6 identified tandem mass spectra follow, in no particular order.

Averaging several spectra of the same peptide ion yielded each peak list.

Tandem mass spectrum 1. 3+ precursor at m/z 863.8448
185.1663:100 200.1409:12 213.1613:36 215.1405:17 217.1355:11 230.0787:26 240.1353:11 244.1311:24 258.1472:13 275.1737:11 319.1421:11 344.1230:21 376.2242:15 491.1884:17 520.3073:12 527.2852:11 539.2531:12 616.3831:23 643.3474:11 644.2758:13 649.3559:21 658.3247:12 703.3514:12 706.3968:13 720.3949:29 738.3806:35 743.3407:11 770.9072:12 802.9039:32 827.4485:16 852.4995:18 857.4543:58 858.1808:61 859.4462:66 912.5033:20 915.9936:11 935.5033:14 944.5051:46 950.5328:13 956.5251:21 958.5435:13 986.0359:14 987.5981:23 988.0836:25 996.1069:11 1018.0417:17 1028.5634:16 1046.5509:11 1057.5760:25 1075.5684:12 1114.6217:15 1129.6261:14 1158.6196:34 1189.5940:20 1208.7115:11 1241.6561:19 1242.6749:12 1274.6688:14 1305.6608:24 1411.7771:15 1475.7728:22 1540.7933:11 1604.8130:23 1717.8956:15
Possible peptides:
* RLSLELNGRLPIIGVGGIDSVIAAR	90%
Mods: none | Molecular formula: C114H201N35O33 | Bonds covered: 6 of 24
Fragment assignments:
185.1663 100 ?
200.1409 12 ?
213.1613 36 ?
215.1405 17 ?
217.1355 11 ?
230.0787 26 ?
240.1353 11 ?
244.1311 24 ?
258.1472 13 ?
275.1737 11 ?
319.1421 11 ?
344.1230 21 ?
376.2242 15 ?
491.1884 17 ?
520.3073 12 b9 2+
527.2852 11 ?
539.2531 12 ?
616.3831 23 y6
643.3474 11 ?
644.2758 13 ?
649.3559 21 ?
658.3247 12 ?
703.3514 12 ?
706.3968 13 ?
720.3949 29 ?
738.3806 35 ?
743.3407 11 ?
770.9072 12 ?
802.9039 32 ?
827.4485 16 y8-NH3
852.4995 18 ?
857.4543 58 ?
858.1808 61 p-NH3 3+
859.4462 66 ?
912.5033 20 ?
915.9936 11 ?
935.5033 14 ?
944.5051 46 ?
950.5328 13 ?
956.5251 21 ?
958.5435 13 y10
986.0359 14 ?
987.5981 23 b19 2+
988.0836 25 b19 2+ isotope
996.1069 11 y20 2+
1018.0417 17 ?
1028.5634 16 ?
1046.5509 11 ?
1057.5760 25 y11
1075.5684 12 ?
1114.6217 15 y12
1129.6261 14 ?
1158.6196 34 ?
1189.5940 20 ?
1208.7115 11 y24-NH3 2+
1241.6561 19 ?
1242.6749 12 ?
1274.6688 14 ?
1305.6608 24 ?
1411.7771 15 ?
1475.7728 22 ?
1540.7933 11 ?
1604.8130 23 ?
1717.8956 15 ?

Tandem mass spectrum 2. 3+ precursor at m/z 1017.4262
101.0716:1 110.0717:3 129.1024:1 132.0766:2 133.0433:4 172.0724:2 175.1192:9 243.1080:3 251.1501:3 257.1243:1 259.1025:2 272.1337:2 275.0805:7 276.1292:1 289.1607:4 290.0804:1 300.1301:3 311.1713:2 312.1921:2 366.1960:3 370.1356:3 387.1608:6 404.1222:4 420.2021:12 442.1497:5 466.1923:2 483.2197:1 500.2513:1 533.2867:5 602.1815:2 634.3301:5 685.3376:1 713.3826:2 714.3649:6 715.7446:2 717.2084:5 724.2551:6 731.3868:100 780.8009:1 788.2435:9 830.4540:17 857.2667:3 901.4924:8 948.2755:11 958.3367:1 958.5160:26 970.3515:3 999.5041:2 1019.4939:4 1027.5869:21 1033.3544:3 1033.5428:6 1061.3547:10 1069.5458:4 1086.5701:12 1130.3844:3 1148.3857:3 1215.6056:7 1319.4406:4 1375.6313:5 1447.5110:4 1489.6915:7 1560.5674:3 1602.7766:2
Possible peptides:
* SC[Carbamidomethyl]GHC[Carbamidomethyl]DAC[Carbamidomethyl]ISGNQIN[Deamidated]C[Carbamidomethyl]EQGAVPTIMNR	98%
Mods: carbamidomethylation on C2, carbamidomethylation on C5, carbamidomethylation on C8, deamidation on N15 and carbamidomethylation on C16 | Molecular formula: C118H192N40O45S5 | Bonds covered: 22 of 26
Fragment assignments:
101.0716 1 Q immonium
110.0717 3 H immonium
129.1024 1 ?
132.0766 2 ?
133.0433 4 C(cam) immonium
172.0724 2 internal GN
175.1192 9 y1
243.1080 3 internal NQ
251.1501 3 ?
257.1243 1 internal QGA
259.1025 2 internal SGN
272.1337 2 y2-NH3
275.0805 7 ?
276.1292 1 ?
289.1607 4 y2
290.0804 1 internal C[Carbamidomethyl]E
300.1301 3 internal GNQ
311.1713 2 ?
312.1921 2 internal PTI
366.1960 3 y6 2+
370.1356 3 ?
387.1608 6 internal SGNQ
404.1222 4 ?
420.2021 12 y3
442.1497 5 b4
466.1923 2 ?
483.2197 1 ?
500.2513 1 ?
533.2867 5 y4
602.1815 2 b5
634.3301 5 y5
685.3376 1 ?
713.3826 2 y6-H2O
714.3649 6 y6-NH3
715.7446 2 b13-NH3 2+
717.2084 5 b6
724.2551 6 b13 2+
731.3868 100 y6
780.8009 1 b14 2+
788.2435 9 b7
830.4540 17 y7
857.2667 3 ?
901.4924 8 y8
948.2755 11 b8
958.3367 1 ?
958.5160 26 y9
970.3515 3 ?
999.5041 2 ?
1019.4939 4 ?
1027.5869 21 ?
1033.3544 3 a9
1033.5428 6 ?
1061.3547 10 b9
1069.5458 4 y10-NH3
1086.5701 12 y10
1130.3844 3 b10-H2O
1148.3857 3 b10
1215.6056 7 y11
1319.4406 4 b12
1375.6313 5 y12
1447.5110 4 b13
1489.6915 7 ?
1560.5674 3 ?
1602.7766 2 ?

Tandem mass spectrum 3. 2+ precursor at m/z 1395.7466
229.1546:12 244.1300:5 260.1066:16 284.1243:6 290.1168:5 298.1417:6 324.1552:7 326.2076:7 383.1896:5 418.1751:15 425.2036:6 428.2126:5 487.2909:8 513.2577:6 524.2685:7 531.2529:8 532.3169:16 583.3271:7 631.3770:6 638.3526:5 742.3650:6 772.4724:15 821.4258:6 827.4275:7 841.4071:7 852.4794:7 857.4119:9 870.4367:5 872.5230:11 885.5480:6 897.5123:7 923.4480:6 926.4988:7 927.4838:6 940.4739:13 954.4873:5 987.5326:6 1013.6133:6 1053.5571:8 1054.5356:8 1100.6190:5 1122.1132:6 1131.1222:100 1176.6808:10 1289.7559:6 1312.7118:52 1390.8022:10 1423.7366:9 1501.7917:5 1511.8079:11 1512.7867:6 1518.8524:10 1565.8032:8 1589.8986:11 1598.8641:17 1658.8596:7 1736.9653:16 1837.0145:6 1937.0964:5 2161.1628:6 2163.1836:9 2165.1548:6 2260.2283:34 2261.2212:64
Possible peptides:
* SAMQLPPETVFAQTLYQIGALAAITR	99%
Mods: none | Molecular formula: C126H204N32O37S | Bonds covered: 14 of 25
Fragment assignments:
229.1546 12 ?
244.1300 5 ?
260.1066 16 ?
284.1243 6 ?
290.1168 5 b3
298.1417 6 ?
324.1552 7 internal PPE
326.2076 7 ?
383.1896 5 ?
418.1751 15 b4
425.2036 6 internal PPET
428.2126 5 ?
487.2909 8 ?
513.2577 6 b5-H2O
524.2685 7 internal PPETV
531.2529 8 b5
532.3169 16 ?
583.3271 7 ?
631.3770 6 ?
638.3526 5 ?
742.3650 6 ?
772.4724 15 y8
821.4258 6 ?
827.4275 7 ?
841.4071 7 ?
852.4794 7 ?
857.4119 9 ?
870.4367 5 ?
872.5230 11 ?
885.5480 6 y9
897.5123 7 ?
923.4480 6 ?
926.4988 7 ?
927.4838 6 ?
940.4739 13 ?
954.4873 5 ?
987.5326 6 ?
1013.6133 6 y10
1053.5571 8 ?
1054.5356 8 b10
1100.6190 5 ?
1122.1132 6 y21-NH3 2+
1131.1222 100 ?
1176.6808 10 y11
1289.7559 6 y12
1312.7118 52 ?
1390.8022 10 y13
1423.7366 9 ?
1501.7917 5 ?
1511.8079 11 ?
1512.7867 6 ?
1518.8524 10 y14
1565.8032 8 ?
1589.8986 11 y15
1598.8641 17 ?
1658.8596 7 ?
1736.9653 16 y16
1837.0145 6 ?
1937.0964 5 y18
2161.1628 6 ?
2163.1836 9 y20
2165.1548 6 ?
2260.2283 34 ?
2261.2212 64 ?

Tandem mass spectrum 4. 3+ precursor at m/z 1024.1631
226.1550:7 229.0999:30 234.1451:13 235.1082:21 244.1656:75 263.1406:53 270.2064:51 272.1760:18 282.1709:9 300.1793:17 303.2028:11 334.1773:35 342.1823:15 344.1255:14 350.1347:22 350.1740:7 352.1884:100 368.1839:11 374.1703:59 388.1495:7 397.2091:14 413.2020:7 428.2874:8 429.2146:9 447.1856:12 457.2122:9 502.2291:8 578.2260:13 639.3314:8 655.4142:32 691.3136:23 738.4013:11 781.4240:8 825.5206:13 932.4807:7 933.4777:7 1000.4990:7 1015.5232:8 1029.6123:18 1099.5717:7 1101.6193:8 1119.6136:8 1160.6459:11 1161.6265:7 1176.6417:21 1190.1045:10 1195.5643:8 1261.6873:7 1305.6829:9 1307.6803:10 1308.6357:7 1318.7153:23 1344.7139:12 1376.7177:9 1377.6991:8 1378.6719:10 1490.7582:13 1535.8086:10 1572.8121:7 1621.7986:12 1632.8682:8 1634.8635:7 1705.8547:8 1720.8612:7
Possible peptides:
* SFDPMISETLVEVMN[Deamidated]AEGPQLHTN[Deamidated]AIPK	90%
Mods: deamidation on N15 and deamidation on N24 | Molecular formula: C134H212N32O46S2 | Bonds covered: 12 of 27
Fragment assignments:
226.1550 7 y2-H2O
229.0999 30 ?
234.1451 13 ?
235.1082 21 b2
244.1656 75 y2
263.1406 53 ?
270.2064 51 ?
272.1760 18 ?
282.1709 9 ?
300.1793 17 ?
303.2028 11 ?
334.1773 35 ?
342.1823 15 internal PMI
344.1255 14 internal DPM
350.1347 22 b3
350.1740 7 ?
352.1884 100 ?
368.1839 11 ?
374.1703 59 ?
388.1495 7 ?
397.2091 14 internal N[Deamidated]AIP
413.2020 7 ?
428.2874 8 y4
429.2146 9 internal PMIS
447.1856 12 b4
457.2122 9 internal DPMI
502.2291 8 ?
578.2260 13 b5
639.3314 8 ?
655.4142 32 ?
691.3136 23 b6
738.4013 11 ?
781.4240 8 y7
825.5206 13 ?
932.4807 7 ?
933.4777 7 ?
1000.4990 7 ?
1015.5232 8 ?
1029.6123 18 ?
1099.5717 7 ?
1101.6193 8 ?
1119.6136 8 y10
1160.6459 11 ?
1161.6265 7 ?
1176.6417 21 y11
1190.1045 10 ?
1195.5643 8 ?
1261.6873 7 ?
1305.6829 9 y12
1307.6803 10 ?
1308.6357 7 ?
1318.7153 23 ?
1344.7139 12 ?
1376.7177 9 y13
1377.6991 8 y13 isotope
1378.6719 10 ?
1490.7582 13 ?
1535.8086 10 ?
1572.8121 7 ?
1621.7986 12 ?
1632.8682 8 ?
1634.8635 7 ?
1705.8547 8 ?
1720.8612 7 ?

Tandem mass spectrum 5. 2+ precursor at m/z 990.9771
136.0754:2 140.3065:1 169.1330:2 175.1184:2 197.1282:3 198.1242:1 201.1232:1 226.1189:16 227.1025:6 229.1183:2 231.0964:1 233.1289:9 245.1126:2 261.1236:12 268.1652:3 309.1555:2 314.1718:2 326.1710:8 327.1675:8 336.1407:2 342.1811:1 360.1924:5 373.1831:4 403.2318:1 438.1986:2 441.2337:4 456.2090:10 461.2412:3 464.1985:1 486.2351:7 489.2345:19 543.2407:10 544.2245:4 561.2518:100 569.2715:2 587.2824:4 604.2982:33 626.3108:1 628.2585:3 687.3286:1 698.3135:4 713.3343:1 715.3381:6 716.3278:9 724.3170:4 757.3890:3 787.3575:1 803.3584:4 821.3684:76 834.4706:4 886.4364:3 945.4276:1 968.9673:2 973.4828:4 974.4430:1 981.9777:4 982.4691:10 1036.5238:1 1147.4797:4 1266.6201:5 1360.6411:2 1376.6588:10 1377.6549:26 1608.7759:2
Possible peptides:
* RTDLNDTESDSTTLVASR	90%
Mods: none | Molecular formula: C78H133N25O35 | Bonds covered: 5 of 17
Fragment assignments:
136.0754 2 ?
140.3065 1 ?
169.1330 2 ?
175.1184 2 y1
197.1282 3 ?
198.1242 1 ?
201.1232 1 ?
226.1189 16 ?
227.1025 6 ?
229.1183 2 ?
231.0964 1 ?
233.1289 9 ?
245.1126 2 ?
261.1236 12 ?
268.1652 3 ?
309.1555 2 ?
314.1718 2 ?
326.1710 8 ?
327.1675 8 ?
336.1407 2 ?
342.1811 1 ?
360.1924 5 ?
373.1831 4 b3
403.2318 1 ?
438.1986 2 ?
441.2337 4 ?
456.2090 10 ?
461.2412 3 ?
464.1985 1 ?
486.2351 7 ?
489.2345 19 ?
543.2407 10 ?
544.2245 4 ?
561.2518 100 ?
569.2715 2 ?
587.2824 4 ?
604.2982 33 ?
626.3108 1 ?
628.2585 3 ?
687.3286 1 ?
698.3135 4 b6-NH3
713.3343 1 ?
715.3381 6 b6
716.3278 9 ?
724.3170 4 ?
757.3890 3 ?
787.3575 1 ?
803.3584 4 ?
821.3684 76 ?
834.4706 4 y8
886.4364 3 ?
945.4276 1 b8
968.9673 2 ?
973.4828 4 ?
974.4430 1 ?
981.9777 4 p-H2O 2+
982.4691 10 p-NH3 2+
1036.5238 1 y10
1147.4797 4 b10
1266.6201 5 y12
1360.6411 2 ?
1376.6588 10 ?
1377.6549 26 ?
1608.7759 2 y15

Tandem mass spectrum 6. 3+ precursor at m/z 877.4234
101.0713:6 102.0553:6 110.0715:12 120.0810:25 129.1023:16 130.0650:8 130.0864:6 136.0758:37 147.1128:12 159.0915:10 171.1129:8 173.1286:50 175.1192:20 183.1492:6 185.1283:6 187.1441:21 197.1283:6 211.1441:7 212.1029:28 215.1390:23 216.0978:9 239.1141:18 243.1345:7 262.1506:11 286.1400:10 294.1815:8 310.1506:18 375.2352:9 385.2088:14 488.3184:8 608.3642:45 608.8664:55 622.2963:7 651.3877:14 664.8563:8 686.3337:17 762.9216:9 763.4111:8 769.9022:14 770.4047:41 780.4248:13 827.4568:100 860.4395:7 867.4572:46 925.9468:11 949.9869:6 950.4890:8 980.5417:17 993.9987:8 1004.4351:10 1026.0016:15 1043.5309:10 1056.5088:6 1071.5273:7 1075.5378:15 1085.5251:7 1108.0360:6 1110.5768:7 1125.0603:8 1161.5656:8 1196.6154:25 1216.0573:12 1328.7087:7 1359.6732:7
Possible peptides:
* SLSQNALSHM[Oxidation]WYSEISEYLISR	98%
Mods: oxidation on M10 | Molecular formula: C116H176N30O38S | Bonds covered: 11 of 21
Fragment assignments:
101.0713 6 Q immonium
102.0553 6 E immonium
110.0715 12 H immonium
120.0810 25 ?
129.1023 16 ?
130.0650 8 ?
130.0864 6 ?
136.0758 37 Y immonium
147.1128 12 ?
159.0915 10 W immonium
171.1129 8 ?
173.1286 50 a2
175.1192 20 y1
183.1492 6 ?
185.1283 6 ?
187.1441 21 ?
197.1283 6 ?
211.1441 7 ?
212.1029 28 ?
215.1390 23 ?
216.0978 9 ?
239.1141 18 ?
243.1345 7 ?
262.1506 11 y2
286.1400 10 ?
294.1815 8 ?
310.1506 18 ?
375.2352 9 y3
385.2088 14 ?
488.3184 8 y4
608.3642 45 ?
608.8664 55 ?
622.2963 7 ?
651.3877 14 y5
664.8563 8 ?
686.3337 17 ?
762.9216 9 ?
763.4111 8 ?
769.9022 14 ?
770.4047 41 ?
780.4248 13 y6
827.4568 100 ?
860.4395 7 ?
867.4572 46 y7
925.9468 11 ?
949.9869 6 ?
950.4890 8 ?
980.5417 17 y8
993.9987 8 ?
1004.4351 10 ?
1026.0016 15 ?
1043.5309 10 ?
1056.5088 6 ?
1071.5273 7 ?
1075.5378 15 ?
1085.5251 7 ?
1108.0360 6 y18 2+
1110.5768 7 ?
1125.0603 8 ?
1161.5656 8 ?
1196.6154 25 y10
1216.0573 12 ?
1328.7087 7 ?
1359.6732 7 y11

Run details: The material is from Escherichia coli. The fragmentation method was HCD.